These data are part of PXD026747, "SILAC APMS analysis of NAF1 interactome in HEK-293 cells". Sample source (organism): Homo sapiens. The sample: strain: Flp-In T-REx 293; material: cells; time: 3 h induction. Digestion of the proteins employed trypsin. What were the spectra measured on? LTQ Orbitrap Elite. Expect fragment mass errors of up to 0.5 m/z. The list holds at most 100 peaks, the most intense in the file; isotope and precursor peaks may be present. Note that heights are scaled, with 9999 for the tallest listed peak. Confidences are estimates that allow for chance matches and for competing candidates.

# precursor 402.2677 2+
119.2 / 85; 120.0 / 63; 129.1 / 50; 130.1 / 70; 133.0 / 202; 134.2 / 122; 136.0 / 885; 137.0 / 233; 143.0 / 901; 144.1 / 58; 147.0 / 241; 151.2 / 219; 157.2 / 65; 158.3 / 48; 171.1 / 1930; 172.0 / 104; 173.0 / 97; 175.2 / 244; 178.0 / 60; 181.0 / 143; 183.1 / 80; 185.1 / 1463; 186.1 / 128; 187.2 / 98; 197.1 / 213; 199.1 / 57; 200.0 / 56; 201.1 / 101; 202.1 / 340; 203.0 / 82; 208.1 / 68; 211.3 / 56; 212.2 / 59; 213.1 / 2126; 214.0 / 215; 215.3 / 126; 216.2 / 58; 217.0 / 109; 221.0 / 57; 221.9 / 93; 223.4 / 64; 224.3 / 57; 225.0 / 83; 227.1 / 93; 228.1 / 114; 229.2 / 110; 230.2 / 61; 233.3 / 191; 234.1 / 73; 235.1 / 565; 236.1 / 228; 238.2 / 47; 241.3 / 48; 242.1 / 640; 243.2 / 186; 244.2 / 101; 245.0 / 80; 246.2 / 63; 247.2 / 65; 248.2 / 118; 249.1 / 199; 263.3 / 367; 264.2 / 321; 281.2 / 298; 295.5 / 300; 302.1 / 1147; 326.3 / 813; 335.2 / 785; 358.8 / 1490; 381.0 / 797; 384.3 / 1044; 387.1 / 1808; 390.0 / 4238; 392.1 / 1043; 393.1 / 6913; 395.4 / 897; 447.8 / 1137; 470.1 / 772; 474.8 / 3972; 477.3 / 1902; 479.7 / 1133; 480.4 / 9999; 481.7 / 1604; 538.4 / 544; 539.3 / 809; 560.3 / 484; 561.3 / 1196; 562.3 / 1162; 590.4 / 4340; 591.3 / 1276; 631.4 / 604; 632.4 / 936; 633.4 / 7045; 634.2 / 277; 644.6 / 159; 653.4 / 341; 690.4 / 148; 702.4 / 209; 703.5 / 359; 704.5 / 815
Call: VAAGLQIK[Label:2H(4)], 98%
Mods: a SILAC label on K8 | Elemental formula: C36H62[2H]4N10O10 | Calculated mass: 802.5214 Da | Mass error: -0.7 ppm | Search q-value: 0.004 | Protein: Importin subunit beta-1 (KPNB1, Q14974) | Protein positions: 55-62 | Measured neutral mass: 802.521 Da | Stretches of unproven order: G4-L5, Q6-I7
Labelled peaks:
m/z 151.2: y1
m/z 392.1: y3
m/z 633.4: y6
m/z 704.5: y7
m/z 171.1: b2
m/z 242.1: b3
m/z 653.4: b7
m/z 133.0: y1-H2O
m/z 281.2: b4-H2O
m/z 143.0: a2
m/z 384.3: a5
m/z 393.1: prec-H2O++